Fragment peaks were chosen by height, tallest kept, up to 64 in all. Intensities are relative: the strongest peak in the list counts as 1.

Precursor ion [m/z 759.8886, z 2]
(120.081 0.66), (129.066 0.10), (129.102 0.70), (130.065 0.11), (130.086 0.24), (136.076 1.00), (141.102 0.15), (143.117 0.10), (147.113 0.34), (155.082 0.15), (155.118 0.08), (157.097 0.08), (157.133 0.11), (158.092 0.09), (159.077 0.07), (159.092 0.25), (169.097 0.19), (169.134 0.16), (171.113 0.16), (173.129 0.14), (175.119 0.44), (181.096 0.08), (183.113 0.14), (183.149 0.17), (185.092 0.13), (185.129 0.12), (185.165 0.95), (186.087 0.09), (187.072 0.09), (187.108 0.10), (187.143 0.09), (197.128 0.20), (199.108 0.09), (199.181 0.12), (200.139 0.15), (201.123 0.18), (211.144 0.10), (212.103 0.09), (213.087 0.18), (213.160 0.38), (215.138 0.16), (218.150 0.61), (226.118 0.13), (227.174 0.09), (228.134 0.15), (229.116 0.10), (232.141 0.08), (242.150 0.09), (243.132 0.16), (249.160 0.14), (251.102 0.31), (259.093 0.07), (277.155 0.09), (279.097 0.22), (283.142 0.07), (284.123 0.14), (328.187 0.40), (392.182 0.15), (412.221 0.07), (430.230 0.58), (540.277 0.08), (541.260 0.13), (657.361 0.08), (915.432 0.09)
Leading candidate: LVDYLEEVQPDAK (firm)
Modifications: none; Mass error: +0.9 ppm; Share of listed intensity explained: 48%; Cleavages seen: 6 of 12; Protein match: Leucine-binding protein domain-containing protein (BN381_130109, R4YZU0); Position in protein: 201-213; Neutral mass: 1517.763 Da; Residues whose order the peaks leave open: L1-V2, Y4-E7, V8-Q9, P10-D11
Peaks accounted for: 147.113 y1 +K | 218.150 y2 +A | 430.230 y4 +PD | 657.361 y6 +VQ | 213.160 b2 +LV | 328.187 b3 +D | 129.102 y1-H2O | 130.086 y1-NH3 | 200.139 y2-H2O | 201.123 y2-NH3 | 412.221 y4-H2O | 540.277 y5-H2O | 541.260 y5-NH3 | 185.165 a2 | 284.123 int. PDA | 392.182 int. DYL | 136.076 Y immonium

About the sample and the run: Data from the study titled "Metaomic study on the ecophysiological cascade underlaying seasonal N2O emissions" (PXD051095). Experimental condition: organism: wastewater treatment plant microbial community; extract: total protein, tryptic peptides. Protease: trypsin. Spectra were acquired by HCD fragmentation; the instrument was Q Exactive Plus.